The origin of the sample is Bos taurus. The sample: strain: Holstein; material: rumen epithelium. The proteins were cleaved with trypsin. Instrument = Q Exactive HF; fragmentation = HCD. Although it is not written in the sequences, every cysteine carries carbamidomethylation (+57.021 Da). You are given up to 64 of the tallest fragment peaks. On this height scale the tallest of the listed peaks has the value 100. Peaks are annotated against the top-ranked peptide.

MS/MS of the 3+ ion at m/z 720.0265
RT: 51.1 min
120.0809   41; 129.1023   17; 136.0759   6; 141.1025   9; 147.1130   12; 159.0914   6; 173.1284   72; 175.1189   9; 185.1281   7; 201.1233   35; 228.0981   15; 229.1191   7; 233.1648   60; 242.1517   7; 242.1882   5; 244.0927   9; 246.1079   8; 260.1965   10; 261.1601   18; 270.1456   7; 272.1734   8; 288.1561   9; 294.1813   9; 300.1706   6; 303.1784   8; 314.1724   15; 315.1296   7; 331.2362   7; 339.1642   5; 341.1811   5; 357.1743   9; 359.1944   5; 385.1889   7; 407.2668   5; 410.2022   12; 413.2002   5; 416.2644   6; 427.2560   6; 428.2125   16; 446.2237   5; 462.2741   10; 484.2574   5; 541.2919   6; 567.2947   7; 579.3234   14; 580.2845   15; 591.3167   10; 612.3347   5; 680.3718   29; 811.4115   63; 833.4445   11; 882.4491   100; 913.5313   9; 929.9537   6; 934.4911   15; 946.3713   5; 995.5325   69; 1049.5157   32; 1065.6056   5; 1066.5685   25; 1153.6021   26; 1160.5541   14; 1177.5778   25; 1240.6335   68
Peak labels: y1 +K = 147.1130 | y2 +L = 260.1965 | y9 = 913.5313 | y16 2+ = 929.9537 | b2 +LW = 300.1706 | y1-H2O = 129.1023 | y2-H2O = 242.1882 | y11-NH3 = 1153.6021 | a2 = 272.1734 | Y immonium = 136.0759 | W immonium = 159.0914
Best match: LWYCDLHQEPN(deam)GITGILK
Reliability: about even
Lower-ranked matches: none in contention